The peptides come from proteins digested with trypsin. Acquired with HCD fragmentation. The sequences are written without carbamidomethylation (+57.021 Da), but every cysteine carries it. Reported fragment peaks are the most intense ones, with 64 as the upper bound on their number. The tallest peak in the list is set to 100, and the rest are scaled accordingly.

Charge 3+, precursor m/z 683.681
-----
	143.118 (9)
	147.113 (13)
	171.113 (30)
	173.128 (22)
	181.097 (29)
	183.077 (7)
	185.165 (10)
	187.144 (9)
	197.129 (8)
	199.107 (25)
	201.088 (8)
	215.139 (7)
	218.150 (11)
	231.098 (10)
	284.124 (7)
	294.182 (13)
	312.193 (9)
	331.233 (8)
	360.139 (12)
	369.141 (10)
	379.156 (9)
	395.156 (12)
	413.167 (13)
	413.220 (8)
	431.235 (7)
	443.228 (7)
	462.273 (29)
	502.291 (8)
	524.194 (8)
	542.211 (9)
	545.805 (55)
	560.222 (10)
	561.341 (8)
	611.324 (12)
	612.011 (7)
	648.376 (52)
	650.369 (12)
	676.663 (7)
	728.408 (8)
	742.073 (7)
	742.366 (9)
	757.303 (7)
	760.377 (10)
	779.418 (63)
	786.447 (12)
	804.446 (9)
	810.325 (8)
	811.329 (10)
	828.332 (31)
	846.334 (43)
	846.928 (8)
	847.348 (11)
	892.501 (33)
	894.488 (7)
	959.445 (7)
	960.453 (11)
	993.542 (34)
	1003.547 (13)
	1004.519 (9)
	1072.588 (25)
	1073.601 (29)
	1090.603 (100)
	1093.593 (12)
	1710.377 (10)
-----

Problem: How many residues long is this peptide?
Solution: Residue count: 19.

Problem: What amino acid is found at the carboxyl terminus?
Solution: Lysine, written K.

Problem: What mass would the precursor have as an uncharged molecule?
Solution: The value is 2048.021 Da, the product of (m/z − 1.00728) and 3.

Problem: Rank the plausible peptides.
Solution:
1. EATEEQSALPTLMSVMLAK (confident, 99%)

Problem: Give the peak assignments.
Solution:
y1	147.113
y2	218.150
y3	331.233
y4	462.273
y5	561.341
y6	648.376
y7	779.418
y8	892.501
y9	993.542
y10	1090.603
y10^2	545.805
b2	201.088
b5	560.222
b9	959.445
y10-18	1072.588
b2-18	183.077
b3-18	284.124
b4-18	413.167
b5-18	542.211
b7-18	757.303
b8-18	828.332
PT-28 internal	171.113
PT-18 internal	181.097
TL-28 internal	187.144
TL-18 internal	197.129
PT internal	199.107
TL internal	215.139
TE internal	231.098
LPT-18 internal	294.182
LPT internal	312.193
TEE internal	360.139
LMSV internal	431.235

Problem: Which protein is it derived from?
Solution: Serine/threonine-protein kinase tousled-like 2 (TLK2, Q86UE8), residues 138 to 156.

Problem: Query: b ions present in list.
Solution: b2, b5 and b9.

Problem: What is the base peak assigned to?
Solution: Ion: y10. m/z: 1090.603. Corresponds to the last 10 residues (PTLMSVMLAK), charge 1+.

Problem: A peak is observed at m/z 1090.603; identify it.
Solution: The peak at m/z 1090.603 is the ion y10, which here means the last 10 residues (PTLMSVMLAK), charge 1+.